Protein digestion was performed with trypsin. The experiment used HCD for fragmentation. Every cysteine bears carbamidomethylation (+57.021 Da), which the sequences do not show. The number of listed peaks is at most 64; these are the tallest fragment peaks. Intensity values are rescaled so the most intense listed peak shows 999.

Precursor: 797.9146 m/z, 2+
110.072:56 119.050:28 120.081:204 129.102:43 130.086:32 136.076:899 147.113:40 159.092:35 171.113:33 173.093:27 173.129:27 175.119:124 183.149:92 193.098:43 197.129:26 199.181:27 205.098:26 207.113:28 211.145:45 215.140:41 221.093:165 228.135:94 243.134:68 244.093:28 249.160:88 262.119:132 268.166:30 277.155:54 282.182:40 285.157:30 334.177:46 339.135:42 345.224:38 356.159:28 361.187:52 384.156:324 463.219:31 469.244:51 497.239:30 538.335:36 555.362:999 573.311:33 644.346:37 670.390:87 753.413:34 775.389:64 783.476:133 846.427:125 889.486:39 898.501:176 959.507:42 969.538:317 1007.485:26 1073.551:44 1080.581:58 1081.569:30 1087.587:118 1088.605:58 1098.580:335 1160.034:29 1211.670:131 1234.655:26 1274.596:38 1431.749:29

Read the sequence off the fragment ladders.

Taking the precursor at m/z 797.9146 with its charge of 2+, we get a neutral mass of 1593.815 Da.

y series, reading in from the C-terminus, initial value water plus a proton (19.018):
y1 175.119: +156.101 = R
y3 345.224: +170.105 = possibly A + V, or G + L/I (order not shown)
y5 555.362: +210.138 = possibly L/I + P (order not shown)
y6 670.390: +115.028 = D
y7 783.476: +113.086 = L/I
y8 898.501: +115.025 = D
y9 969.538: +71.037 = A
y10 1098.580: +129.042 = E
y11 1211.670: +113.090 = L/I
y13 1431.749: +220.079 = possibly G + Y (order not shown)
Delta (MH+ - last y): 163.07 = Y

b ions: N-terminus first, starting mass one proton (1.007):
b2 221.093: +220.086 = possibly G + Y (order not shown)
b3 384.156: +163.063 = Y
b4 497.239: +113.083 = L/I

Given the precursor mass, the b ion at 221.093 and the y ion at 1431.749 break bonds that are 57.01 apart: G

Putting the steps together: YGYLEADLD<gap 210.138><gap 170.105>R. This is not a full sequence. L = Leu or Ile.

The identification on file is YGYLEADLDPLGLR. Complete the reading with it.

210.138: PL, 210.137 by calculation
170.105: GL, 170.106 by calculation
The peptide's calculated mass is 1593.804 Da.

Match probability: 99%
Ions assigned: 555.36: y5; 136.08: immonium Y; 1098.58: y10; 384.16: b3; 969.54: y9; 898.50: y8; 221.09: b2; 783.48: y7; 1211.67: y11; 175.12: y1; 183.15: internal PL-CO; 249.16: internal YL-CO; 670.39: y6; 243.13: internal LE; 277.16: internal YL; 469.24: a4; 334.18: internal GYL; 211.15: internal PL; 193.10: a2; 215.14: internal LE-CO; 345.22: y3; 538.34: y5-NH3; 171.11: internal LG; 463.22: internal GYLE; 497.24: b4; 268.17: internal PLG; 1431.75: y13; 356.16: a3
Probable co-eluting peptide: DGFGFNIAMAGLNGGR [z=2] - 573.31: y6; 644.35: y7; 775.39: y8; 846.43: y9; 959.51: y10; 1073.55: y11